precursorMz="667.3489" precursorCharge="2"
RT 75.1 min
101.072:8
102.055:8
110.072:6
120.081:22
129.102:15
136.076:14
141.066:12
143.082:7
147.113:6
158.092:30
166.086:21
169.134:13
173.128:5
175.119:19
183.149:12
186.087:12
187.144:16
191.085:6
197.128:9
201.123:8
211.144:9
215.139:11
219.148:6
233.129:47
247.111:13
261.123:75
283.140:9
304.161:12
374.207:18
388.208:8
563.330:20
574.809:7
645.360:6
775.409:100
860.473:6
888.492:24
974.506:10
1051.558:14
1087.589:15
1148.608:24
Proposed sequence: NAPYLPDLQFR [very high, 99%]
Mods: none
Chemical formula: C62H92N16O17
Monoisotopic mass: 1332.6826 Da
Error: +0.5 ppm
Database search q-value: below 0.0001
Protein match: Tetratricopeptide repeat protein (MXAN_1327, Q1DCN9)
Protein positions: 68-78
Taxon: Myxococcus xanthus
Ion assignments:
- 775.409: y6
- 261.123: internal-PY
- 233.129: internal-PY-CO
- 158.092: a2
- 888.492: y7
- 1148.608: y9
- 120.081: imm(F)
- 563.330: y4
- 175.119: y1
- 374.207: internal-PYL
- 136.076: imm(Y)
- 1051.558: y8
- 186.087: b2
- 183.149: internal-LP-CO
- 211.144: internal-LP
- 283.140: b3
- 101.072: imm(Q)
- 388.208: y6++
- 574.809: y9++

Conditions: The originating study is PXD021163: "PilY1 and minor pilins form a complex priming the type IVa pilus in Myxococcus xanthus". Organism of origin: Myxococcus xanthus DK 1622. Sample conditions: strain: DK1622 derivative. Protease for the digest: trypsin. Acquired on Q Exactive.